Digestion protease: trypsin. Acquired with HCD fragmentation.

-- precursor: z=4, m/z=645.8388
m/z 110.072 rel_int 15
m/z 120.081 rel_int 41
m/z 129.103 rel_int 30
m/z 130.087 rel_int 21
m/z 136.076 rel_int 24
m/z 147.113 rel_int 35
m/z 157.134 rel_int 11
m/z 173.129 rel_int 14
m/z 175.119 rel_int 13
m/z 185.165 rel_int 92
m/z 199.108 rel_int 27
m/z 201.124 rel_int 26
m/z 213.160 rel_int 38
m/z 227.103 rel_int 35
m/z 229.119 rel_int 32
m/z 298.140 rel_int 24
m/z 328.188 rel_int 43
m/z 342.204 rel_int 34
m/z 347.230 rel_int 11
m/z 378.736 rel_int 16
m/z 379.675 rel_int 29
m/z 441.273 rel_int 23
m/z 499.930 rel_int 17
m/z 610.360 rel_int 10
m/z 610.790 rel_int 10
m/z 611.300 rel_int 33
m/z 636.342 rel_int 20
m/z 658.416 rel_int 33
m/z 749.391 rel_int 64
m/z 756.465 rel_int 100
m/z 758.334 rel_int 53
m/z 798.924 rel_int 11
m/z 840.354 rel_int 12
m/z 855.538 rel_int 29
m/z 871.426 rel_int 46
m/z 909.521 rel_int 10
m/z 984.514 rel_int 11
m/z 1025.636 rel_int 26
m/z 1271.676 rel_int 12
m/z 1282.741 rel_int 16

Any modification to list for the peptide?
Yes. The peptide carries the following: oxidation on M7.

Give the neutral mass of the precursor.
Taking the proton mass 1.00728 off the m/z and then multiplying by 4 gives 2579.326 Da.

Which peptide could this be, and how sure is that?
APEEALM[Oxidation]ILVPEAYQNHPTLSIK, probability 99%

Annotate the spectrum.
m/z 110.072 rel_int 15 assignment imm H
m/z 120.081 rel_int 41 assignment n/a
m/z 129.103 rel_int 30 assignment y1-H2O
m/z 130.087 rel_int 21 assignment y1-NH3
m/z 136.076 rel_int 24 assignment imm Y
m/z 147.113 rel_int 35 assignment y1
m/z 157.134 rel_int 11 assignment n/a
m/z 173.129 rel_int 14 assignment n/a
m/z 175.119 rel_int 13 assignment n/a
m/z 185.165 rel_int 92 assignment n/a
m/z 199.108 rel_int 27 assignment n/a
m/z 201.124 rel_int 26 assignment n/a
m/z 213.160 rel_int 38 assignment n/a
m/z 227.103 rel_int 35 assignment n/a
m/z 229.119 rel_int 32 assignment n/a
m/z 298.140 rel_int 24 assignment b3
m/z 328.188 rel_int 43 assignment n/a
m/z 342.204 rel_int 34 assignment n/a
m/z 347.230 rel_int 11 assignment y3
m/z 378.736 rel_int 16 assignment n/a
m/z 379.675 rel_int 29 assignment n/a
m/z 441.273 rel_int 23 assignment n/a
m/z 499.930 rel_int 17 assignment y13+++
m/z 610.360 rel_int 10 assignment n/a
m/z 610.790 rel_int 10 assignment n/a
m/z 611.300 rel_int 33 assignment b6
m/z 636.342 rel_int 20 assignment y11++
m/z 658.416 rel_int 33 assignment y6
m/z 749.391 rel_int 64 assignment y13++
m/z 756.465 rel_int 100 assignment n/a
m/z 758.334 rel_int 53 assignment b7
m/z 798.924 rel_int 11 assignment y14++
m/z 840.354 rel_int 12 assignment n/a
m/z 855.538 rel_int 29 assignment n/a
m/z 871.426 rel_int 46 assignment b8
m/z 909.521 rel_int 10 assignment y8
m/z 984.514 rel_int 11 assignment b9
m/z 1025.636 rel_int 26 assignment n/a
m/z 1271.676 rel_int 12 assignment y11
m/z 1282.741 rel_int 16 assignment n/a
Probable co-eluting peptide: IVDILVEQGIVPGIKVDK, 3+, precursor 645.72. Ions: 213.16: b2, 328.19: b3, 441.27: b4, 756.47: y7, 855.54: y8, 1025.64: y10, 1282.74: y12